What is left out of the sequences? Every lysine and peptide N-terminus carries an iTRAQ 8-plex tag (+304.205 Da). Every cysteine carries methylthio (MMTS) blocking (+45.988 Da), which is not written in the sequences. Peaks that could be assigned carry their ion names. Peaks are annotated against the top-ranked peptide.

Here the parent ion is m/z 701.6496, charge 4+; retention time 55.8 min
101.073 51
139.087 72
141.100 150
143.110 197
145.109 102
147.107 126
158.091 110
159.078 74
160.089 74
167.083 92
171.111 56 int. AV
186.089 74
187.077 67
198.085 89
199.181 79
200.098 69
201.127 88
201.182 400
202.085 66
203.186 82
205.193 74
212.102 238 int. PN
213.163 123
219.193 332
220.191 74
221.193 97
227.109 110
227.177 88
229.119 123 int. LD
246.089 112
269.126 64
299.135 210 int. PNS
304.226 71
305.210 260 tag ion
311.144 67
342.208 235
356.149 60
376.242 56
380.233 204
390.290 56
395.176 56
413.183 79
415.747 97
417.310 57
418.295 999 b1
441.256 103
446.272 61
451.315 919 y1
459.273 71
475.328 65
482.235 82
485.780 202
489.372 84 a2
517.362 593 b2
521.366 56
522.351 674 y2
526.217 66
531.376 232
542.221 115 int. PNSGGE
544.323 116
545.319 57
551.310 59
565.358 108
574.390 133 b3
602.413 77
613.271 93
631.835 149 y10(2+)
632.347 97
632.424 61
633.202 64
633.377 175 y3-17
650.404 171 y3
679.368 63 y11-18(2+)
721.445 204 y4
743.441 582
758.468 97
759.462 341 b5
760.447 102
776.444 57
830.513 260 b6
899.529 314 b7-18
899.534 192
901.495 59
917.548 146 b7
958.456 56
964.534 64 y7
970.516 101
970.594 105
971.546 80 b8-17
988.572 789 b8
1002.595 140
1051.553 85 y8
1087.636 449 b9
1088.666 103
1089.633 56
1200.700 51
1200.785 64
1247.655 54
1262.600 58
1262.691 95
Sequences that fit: {"LVGQGASAVLLDLPNSGGEAQAK": "99%"}
Elemental formula: C108[13C]14H207N33[15N]2O39; Theoretical neutral mass: 2802.5701 Da; Error: -0.3 ppm; Intensity explained: 50%; Cleavages seen: 15 of 22; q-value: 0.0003; From protein: 3-hydroxyacyl-CoA dehydrogenase type-2 (HSD17B10, Q99714); Protein positions: 30-52; Precursor neutral mass: 2802.569 Da

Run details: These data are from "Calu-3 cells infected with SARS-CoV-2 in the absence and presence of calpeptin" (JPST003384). The sample was sourced from Homo sapiens. Sample details: strain: Calu-3; material: cells. Proteins were proteolysed with trypsin. Measurements were performed with TripleTOF 5600 as the instrument.